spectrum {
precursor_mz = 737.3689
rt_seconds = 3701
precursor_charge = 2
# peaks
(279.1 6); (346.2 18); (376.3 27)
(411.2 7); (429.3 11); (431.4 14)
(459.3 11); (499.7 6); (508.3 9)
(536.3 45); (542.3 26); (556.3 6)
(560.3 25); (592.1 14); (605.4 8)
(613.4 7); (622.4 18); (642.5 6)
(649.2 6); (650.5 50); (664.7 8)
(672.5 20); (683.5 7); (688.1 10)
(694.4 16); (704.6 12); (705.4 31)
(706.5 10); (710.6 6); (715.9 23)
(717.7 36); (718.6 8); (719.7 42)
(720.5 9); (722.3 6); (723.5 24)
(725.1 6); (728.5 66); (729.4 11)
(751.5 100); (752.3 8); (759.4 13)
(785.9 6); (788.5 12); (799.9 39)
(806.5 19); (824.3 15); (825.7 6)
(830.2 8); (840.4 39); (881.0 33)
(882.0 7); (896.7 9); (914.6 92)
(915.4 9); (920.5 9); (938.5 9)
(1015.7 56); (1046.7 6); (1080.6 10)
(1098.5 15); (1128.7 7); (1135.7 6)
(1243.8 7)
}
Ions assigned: 376.3 (y1), 536.3 (y2), 650.5 (y3), 751.5 (y4), 914.6 (y5), 1015.7 (y6), 508.3 (y6++), 1128.7 (y7), 1243.8 (y8), 622.4 (y8++), 688.1 (y9++), 346.2 (b3), 459.3 (b4), 560.3 (b5), 723.5 (b6), 938.5 (b8), 1098.5 (b9), 613.4 (y8-H2O++), 542.3 (b5-H2O), 705.4 (b6-H2O), 806.5 (b7-H2O), 920.5 (b8-H2O), 1080.6 (b9-H2O), 431.4 (a4), 728.5 (precursor-H2O++), 706.5 (b6-H2O isotope), 752.3 (y4 isotope), 915.4 (y5 isotope)
Best hit: VMDLTYTNC(+57.02)K(+229.16) (99%)
Theoretical neutral mass: 1472.7206 Da
Cleavages seen: 9 of 9
From protein: Macrophage-expressed gene 1 protein (Mpeg1, A1L314)
Observed mass: 1472.723 Da
Order not shown by the fragments: none

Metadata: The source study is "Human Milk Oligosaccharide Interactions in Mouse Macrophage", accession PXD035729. Species of origin: Mus musculus. Sample details: strain: RAW 264.7; material: macrophage cells; extract: streptavidin enrichment of probe-crosslinked proteins. Digestion was done with trypsin. Ions fragmented via CID. Fragment tolerance: 0.5 m/z.